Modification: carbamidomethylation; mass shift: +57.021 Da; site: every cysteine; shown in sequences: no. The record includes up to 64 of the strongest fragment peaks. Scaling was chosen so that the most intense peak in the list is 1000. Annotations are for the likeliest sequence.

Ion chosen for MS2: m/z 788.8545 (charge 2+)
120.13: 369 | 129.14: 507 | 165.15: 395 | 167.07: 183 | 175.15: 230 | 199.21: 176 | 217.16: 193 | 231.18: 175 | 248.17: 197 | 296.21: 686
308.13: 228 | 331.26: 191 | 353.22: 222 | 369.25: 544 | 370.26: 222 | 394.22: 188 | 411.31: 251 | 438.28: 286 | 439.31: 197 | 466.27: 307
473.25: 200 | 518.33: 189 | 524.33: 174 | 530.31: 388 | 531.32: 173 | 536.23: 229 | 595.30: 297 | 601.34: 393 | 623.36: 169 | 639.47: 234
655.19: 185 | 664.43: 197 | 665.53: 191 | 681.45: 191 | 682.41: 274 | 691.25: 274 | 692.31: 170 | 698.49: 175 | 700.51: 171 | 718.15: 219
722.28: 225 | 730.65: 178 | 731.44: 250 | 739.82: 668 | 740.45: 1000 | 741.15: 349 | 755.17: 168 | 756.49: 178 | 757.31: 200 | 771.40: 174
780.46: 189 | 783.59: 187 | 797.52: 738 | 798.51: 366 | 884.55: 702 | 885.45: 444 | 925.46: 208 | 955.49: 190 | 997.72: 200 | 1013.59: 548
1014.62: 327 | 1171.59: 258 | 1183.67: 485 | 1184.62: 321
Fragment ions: 175.15 (y1 +R), 473.25 (y4 +PSN), 530.31 (y5 +G), 601.34 (y6 +A), 700.51 (y7 +V), 797.52 (y8 +P), 884.55 (y9 +S), 1013.59 (y10 +E), 1183.67 (y12 +GL), 394.22 (b3 +S[Phospho]PE), 167.07 (b2-H3PO4), 296.21 (b3-H3PO4), 353.22 (b4-H3PO4), 466.27 (b5-H3PO4), 595.30 (b6-H3PO4), 536.23 (a5), 682.41 (b7-H3PO4 or y7-H2O), 739.82 (parent-H3PO4++), 531.32 (y5 13C), 798.51 (y8 13C), 885.45 (y9 13C), 1014.62 (y10 13C), 1184.62 (y12 13C)
Best candidate: S[Phospho]PEGLESPVAGPSNR [99%]
Molecular formula: C62H102N19O27P
Error: +0.9 ppm
Matched intensity: 45%
Protein: E3 ubiquitin-protein ligase HECW1 (HECW1, Q76N89)
Residues: 783-797
Neutral mass: 1575.694 Da
Order taken from the database: S1-E3, G4-L5, P12-N14

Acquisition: The origin of the sample is Homo sapiens. Recorded for this sample: material: fresh frozen brain tissue; clinical group: normal brain. The mass spectrometer was Orbitrap Fusion Lumos. The fragment scans are low resolution (about ±0.5 m/z).